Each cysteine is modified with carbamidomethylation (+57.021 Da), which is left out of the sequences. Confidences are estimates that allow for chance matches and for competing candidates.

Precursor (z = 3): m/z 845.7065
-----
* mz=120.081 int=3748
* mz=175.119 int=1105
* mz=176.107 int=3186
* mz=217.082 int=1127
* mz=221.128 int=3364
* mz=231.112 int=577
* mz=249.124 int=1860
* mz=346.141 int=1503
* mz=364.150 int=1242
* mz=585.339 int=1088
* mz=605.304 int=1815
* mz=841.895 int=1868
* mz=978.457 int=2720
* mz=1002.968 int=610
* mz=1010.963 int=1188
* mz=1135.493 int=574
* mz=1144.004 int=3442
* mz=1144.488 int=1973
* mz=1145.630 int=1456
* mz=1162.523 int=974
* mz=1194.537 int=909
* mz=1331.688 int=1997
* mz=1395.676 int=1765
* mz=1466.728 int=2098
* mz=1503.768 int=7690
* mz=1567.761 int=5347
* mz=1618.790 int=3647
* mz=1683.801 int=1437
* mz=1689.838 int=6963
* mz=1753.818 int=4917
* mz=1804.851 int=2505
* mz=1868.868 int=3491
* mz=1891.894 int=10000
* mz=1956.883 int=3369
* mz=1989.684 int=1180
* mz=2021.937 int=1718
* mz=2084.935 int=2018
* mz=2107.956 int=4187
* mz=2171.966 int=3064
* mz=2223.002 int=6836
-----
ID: FTDSESDADTAGESPM(ox)HRPELAR
ID confidence: confident
PTMs: oxidation on M16 | Elemental formula: C103H159N31O42S | Mass error: -0.1 ppm | Organism: Trichoplusia ni | Measured neutral mass: 2534.098 Da | Stretches of unproven order: G12-E13, S14-R18, P19-A22
Peaks accounted for:
-----
* mz=120.081 int=3748 immonium F
* mz=175.119 int=1105 y1
* mz=176.107 int=3186 ?
* mz=217.082 int=1127 internal TD
* mz=221.128 int=3364 a2
* mz=231.112 int=577 b2-18
* mz=249.124 int=1860 b2
* mz=346.141 int=1503 b3-18
* mz=364.150 int=1242 b3
* mz=585.339 int=1088 y5
* mz=605.304 int=1815 y10^2
* mz=841.895 int=1868 y15^2
* mz=978.457 int=2720 y18^2
* mz=1002.968 int=610 ?
* mz=1010.963 int=1188 ?
* mz=1135.493 int=574 y21-17^2
* mz=1144.004 int=3442 y21^2
* mz=1144.488 int=1973 ?
* mz=1145.630 int=1456 ?
* mz=1162.523 int=974 y22-64^2
* mz=1194.537 int=909 y22^2
* mz=1331.688 int=1997 y12-64
* mz=1395.676 int=1765 y12
* mz=1466.728 int=2098 y13
* mz=1503.768 int=7690 y14-64
* mz=1567.761 int=5347 y14
* mz=1618.790 int=3647 y15-64
* mz=1683.801 int=1437 ?
* mz=1689.838 int=6963 y16-64
* mz=1753.818 int=4917 y16
* mz=1804.851 int=2505 y17-64
* mz=1868.868 int=3491 y17
* mz=1891.894 int=10000 y18-64
* mz=1956.883 int=3369 ?
* mz=1989.684 int=1180 ?
* mz=2021.937 int=1718 ?
* mz=2084.935 int=2018 y19
* mz=2107.956 int=4187 y20-64
* mz=2171.966 int=3064 y20
* mz=2223.002 int=6836 y21-64
-----

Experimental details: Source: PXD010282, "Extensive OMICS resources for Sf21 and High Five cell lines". Species listed for the study: Spodoptera frugiperda and Trichoplusia ni. The sample: strain: High Five; material: cells; extract: tryptic peptides, high pH reversed-phase prefractionated; method: MaxQuant Andromeda peak list, HCD FTMS. Proteins were cut into peptides with trypsin. Fragments with a clear isotope pattern were recalculated as singly charged ions.